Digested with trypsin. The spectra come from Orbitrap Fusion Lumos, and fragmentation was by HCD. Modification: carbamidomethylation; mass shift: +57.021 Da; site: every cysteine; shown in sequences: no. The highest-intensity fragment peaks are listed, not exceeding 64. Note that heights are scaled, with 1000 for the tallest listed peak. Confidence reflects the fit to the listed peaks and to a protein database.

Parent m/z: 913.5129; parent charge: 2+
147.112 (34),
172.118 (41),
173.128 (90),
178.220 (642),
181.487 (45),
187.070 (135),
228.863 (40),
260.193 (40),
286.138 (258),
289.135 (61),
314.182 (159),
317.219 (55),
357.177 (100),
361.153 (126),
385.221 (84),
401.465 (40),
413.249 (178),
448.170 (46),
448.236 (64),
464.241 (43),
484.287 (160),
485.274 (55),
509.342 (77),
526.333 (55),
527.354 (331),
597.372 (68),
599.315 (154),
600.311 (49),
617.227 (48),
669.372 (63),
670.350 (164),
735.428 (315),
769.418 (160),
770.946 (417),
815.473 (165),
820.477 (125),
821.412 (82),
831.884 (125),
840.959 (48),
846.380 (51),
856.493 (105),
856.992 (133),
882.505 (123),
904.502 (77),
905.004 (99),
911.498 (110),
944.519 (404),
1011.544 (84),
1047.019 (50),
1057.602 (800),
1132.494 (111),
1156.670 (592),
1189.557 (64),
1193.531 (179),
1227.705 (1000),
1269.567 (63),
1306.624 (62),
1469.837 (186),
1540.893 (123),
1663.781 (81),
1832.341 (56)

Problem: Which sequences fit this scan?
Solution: DAVAK(+114.04)AVLECKPLGIK - confident, 99%

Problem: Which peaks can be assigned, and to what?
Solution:
y11	1227.705
y9	1057.602
y10	1156.670
y13++	770.946
y8	944.519
y5	527.354
y12++	735.428
b3	286.138
y12	1469.837
internal VAK(+114.04)	413.249
y7	815.473
b6	670.350
internal AVAK(+114.04)	484.287
b7	769.418
internal AK(+114.04)	314.182
b5	599.315
b2	187.070
y14++	820.477
b8	882.505
y13	1540.893
b4	357.177
parent-NH3++	905.004
internal AK(+114.04)A	385.221
b9	1011.544
parent-H2O++	904.502
internal CK	289.135
y3	317.219
internal K(+114.04)AVL	526.333
y2	260.193
y1	147.112